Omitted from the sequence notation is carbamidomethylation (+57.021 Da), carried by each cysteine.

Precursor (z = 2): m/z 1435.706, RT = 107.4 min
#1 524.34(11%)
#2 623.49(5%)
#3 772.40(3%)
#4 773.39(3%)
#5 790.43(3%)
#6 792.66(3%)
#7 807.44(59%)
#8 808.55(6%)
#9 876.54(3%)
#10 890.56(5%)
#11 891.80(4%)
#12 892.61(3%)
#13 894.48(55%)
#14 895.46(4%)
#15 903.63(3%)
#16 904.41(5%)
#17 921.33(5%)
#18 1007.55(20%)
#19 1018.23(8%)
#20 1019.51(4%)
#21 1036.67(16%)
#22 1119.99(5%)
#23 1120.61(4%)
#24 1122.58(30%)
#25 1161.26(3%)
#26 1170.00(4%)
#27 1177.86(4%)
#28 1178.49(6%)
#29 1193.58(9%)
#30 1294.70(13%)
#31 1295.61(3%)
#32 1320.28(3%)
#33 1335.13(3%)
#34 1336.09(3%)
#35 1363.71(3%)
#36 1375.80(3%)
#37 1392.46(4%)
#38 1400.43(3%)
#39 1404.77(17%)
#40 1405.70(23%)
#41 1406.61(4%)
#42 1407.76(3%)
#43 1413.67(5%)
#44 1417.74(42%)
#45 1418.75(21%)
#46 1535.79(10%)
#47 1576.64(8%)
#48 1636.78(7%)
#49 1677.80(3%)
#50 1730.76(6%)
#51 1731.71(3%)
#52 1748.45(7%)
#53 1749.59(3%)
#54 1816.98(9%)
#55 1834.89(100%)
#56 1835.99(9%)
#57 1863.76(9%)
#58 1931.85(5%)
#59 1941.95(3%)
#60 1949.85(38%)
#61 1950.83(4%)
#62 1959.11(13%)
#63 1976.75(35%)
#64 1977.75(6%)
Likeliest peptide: ISNTVQFMDPTTLQTADLSPSVYWR
Assignment confidence: high
Close rivals: -
Formula: C128H196N32O41S
From protein: 60S ribosomal export protein NMD3 (NMD3, P38861)
Location: 279-303
Observed mass: 2869.397 Da
Order not shown by the fragments: I1-V5, Q6-M8, P10-T11, L13-Q14, P20-S21, Y23-R25
Ions assigned: 524.34 [y3]; 623.49 [y4]; 807.44 [y6]; 894.48 [y7]; 1007.55 [y8]; 1122.58 [y9]; 1193.58 [y10]; 1294.70 [y11]; 1535.79 [y13]; 1636.78 [y14]; 1834.89 [y16]; 1949.85 [y17]; 1178.49 [y20^2+]; 921.33 [b8]; 1036.67 [b9]; 1576.64 [b14]; 1677.80 [b15]; 1863.76 [b17]; 1976.75 [b18]; 876.54 [y7-18]; 1404.77 [y12-18]; 1405.70 [y12-17]; 1816.98 [y16-18]; 1931.85 [y17-18]; 772.40 [b7-18]; 773.39 [b7-17]; 903.63 [b8-18]; 904.41 [b8-17]; 1018.23 [b9-18]; 1019.51 [b9-17]; 1730.76 [b16-18]; 1959.11 [b18-18]; 808.55 [y6 iso1]; 895.46 [y7 iso1]; 1295.61 [y11 iso1]; 1406.61 [y12-17 iso1]; 1835.99 [y16 iso1]; 1950.83 [y17 iso1]; 1977.75 [b18 iso1]

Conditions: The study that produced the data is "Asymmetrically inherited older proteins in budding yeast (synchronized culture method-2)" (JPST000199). The sample derives from Saccharomyces cerevisiae. Conditions of this sample: run type: fraction series; material: mother cells; time: one synchronized cell cycle from virgin G1 cells; fraction: 3. Proteins were subjected to digestion with trypsin. Acquisition was done on LTQ Orbitrap. Low-resolution MS/MS; allow 0.5 m/z on fragment masses.